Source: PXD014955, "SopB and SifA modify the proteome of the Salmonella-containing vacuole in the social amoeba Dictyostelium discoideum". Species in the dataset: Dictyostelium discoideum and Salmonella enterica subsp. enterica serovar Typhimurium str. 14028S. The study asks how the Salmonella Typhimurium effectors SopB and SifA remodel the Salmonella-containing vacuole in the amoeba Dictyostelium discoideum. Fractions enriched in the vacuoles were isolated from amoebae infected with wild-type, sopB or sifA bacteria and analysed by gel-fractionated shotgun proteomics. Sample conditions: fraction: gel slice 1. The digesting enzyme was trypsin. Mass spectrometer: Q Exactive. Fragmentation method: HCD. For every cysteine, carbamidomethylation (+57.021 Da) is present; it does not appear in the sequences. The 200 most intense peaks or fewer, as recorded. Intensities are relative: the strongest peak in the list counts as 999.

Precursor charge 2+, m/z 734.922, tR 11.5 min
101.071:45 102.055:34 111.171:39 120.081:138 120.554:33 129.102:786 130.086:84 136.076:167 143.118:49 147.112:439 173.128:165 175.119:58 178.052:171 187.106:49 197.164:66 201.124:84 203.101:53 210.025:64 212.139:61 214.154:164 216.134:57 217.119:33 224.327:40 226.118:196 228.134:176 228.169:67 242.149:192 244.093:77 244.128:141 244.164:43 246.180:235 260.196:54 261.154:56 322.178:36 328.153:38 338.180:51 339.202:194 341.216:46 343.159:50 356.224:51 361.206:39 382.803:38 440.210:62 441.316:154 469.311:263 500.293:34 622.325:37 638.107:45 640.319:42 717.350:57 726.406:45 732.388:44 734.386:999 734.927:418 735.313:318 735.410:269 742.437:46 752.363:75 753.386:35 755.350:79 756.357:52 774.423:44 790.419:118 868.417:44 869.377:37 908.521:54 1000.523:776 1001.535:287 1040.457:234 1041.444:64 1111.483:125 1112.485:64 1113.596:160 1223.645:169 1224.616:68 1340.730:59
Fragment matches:
147.112: y1+
246.180: y2+
361.206: y3+
774.423: y7+
1000.523: y9+
1113.596: y10+
1340.730: y12+
228.169: b2+
356.224: b3+
469.311: b4+
908.521: b8+
1223.645: b11+
129.102: y1-H2O+
130.086: y1-NH3+
1224.616: y11-NH3+
339.202: b3-NH3+
441.316: a4+
726.406: parent-NH3++
341.216: int VQI
343.159: int ENV
440.210: int PENV
101.071: immonium Q
102.055: immonium E
1001.535: y9+ isotope
Best hit: KVQIPENVTVDVK (near certain, 99%)
Mods: none
Calculated monoisotopic mass: 1467.8297 Da
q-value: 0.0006